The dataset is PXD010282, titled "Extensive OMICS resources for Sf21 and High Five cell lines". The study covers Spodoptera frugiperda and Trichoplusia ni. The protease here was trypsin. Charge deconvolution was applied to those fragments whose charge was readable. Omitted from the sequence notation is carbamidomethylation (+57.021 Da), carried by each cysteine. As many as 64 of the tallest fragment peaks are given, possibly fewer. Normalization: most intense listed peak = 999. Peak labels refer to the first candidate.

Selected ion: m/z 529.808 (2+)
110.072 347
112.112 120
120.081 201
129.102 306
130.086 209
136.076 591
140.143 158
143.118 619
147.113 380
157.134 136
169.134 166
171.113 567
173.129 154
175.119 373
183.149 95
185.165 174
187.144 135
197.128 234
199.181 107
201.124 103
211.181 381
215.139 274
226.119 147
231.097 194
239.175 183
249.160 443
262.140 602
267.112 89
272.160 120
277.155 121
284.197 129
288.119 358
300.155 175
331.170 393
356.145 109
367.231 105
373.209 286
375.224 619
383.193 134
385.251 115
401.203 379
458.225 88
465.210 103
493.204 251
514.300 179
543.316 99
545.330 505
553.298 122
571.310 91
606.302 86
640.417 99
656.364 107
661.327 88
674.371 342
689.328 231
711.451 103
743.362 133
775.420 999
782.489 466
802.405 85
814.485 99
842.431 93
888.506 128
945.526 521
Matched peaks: 129.102 is y1-H2O | 130.086 is y1-NH3 | 143.118 is a2 | 147.113 is y1 | 171.113 is b2 | 262.140 is y2 | 272.160 is int GIT | 284.197 is b3 | 288.119 is int TEG | 300.155 is int EGI | 367.231 is b4-H2O | 375.224 is y3 | 401.203 is int GITE | 543.316 is a6 | 545.330 is y5 | 553.298 is b6-H2O | 571.310 is b6 | 656.364 is y6-H2O | 674.371 is y6 | 775.420 is y7 | 888.506 is y8 | 945.526 is y9
First choice: LGITEGIIDK, probability 0.99
Mods: none; Monoisotopic mass: 1057.6019 Da; Explained intensity: 48%; Bonds covered: 9 of 9; Measured neutral mass: 1057.601 Da